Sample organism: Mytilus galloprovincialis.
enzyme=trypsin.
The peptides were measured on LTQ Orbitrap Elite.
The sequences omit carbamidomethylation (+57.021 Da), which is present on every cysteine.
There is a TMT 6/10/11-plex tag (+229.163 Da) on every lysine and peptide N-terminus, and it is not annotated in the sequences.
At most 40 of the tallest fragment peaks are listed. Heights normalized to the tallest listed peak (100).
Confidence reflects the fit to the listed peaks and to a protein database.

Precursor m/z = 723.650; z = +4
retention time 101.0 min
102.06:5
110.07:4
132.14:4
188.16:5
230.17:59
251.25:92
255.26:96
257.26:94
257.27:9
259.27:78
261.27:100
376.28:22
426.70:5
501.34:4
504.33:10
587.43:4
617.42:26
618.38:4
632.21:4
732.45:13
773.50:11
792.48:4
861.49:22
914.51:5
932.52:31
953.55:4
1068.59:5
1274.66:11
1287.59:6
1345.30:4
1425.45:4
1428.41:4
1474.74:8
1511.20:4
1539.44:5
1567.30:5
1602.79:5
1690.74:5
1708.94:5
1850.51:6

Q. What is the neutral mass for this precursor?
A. 2890.571 Da; that is (m/z − 1.00728) times 4.

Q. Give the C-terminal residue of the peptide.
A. That is lysine (K).

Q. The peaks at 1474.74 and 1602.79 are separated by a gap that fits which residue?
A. A gap of 128.05 fits glutamine (Q), residue mass 128.06.

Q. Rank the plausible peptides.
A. KADGGEEEAEQKAEDLQK (very strong)

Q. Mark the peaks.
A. imm E (102.06) | whole tag (230.17) | y(1) (376.28) | y(2) (504.33) | b(1) (587.43) | y(3) (617.42) | y(4) (732.45) | b(3) (773.50) | y(5) (861.49) | y(6)-H2O (914.51) | y(6) (932.52) | b(8) (1274.66) | b(10) (1474.74) | b(11) (1602.79)

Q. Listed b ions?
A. b1, b3, b8, b10 and b11.